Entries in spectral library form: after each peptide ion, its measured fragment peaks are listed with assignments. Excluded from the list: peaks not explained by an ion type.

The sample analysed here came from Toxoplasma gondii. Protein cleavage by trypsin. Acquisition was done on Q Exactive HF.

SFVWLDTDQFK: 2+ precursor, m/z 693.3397
120.081=1124 Imm-F
129.102=428 y_1-H2O
147.113=622 y_1
159.091=2737 Imm-W
207.112=9745 a_2
217.080=315 int(DT)
235.107=9999 b_2
244.092=680 int(DQ)
258.159=1067 int(VW-CO)
272.175=646 int(WL-CO)
286.154=1517 int(VW)
294.180=957 y_2
300.171=438 int(WL)
334.176=2417 b_3
345.140=576 int(TDQ)
404.227=782 y_3-H2O
405.214=816 y_3-NH3
422.239=857 y_3
445.192=296 int(LDTD)
460.168=590 int(DTDQ)
518.247=276 y_8-NH3 2+
520.250=791 b_4
537.267=809 y_4
633.332=543 b_5
638.311=2744 y_5
753.338=5004 y_6
866.424=5605 y_7
1034.490=293 y_8-H2O
1035.493=366 y_8-H2O iso1
1052.501=6059 y_8
1151.573=1365 y_9
Estimated probability: 0.99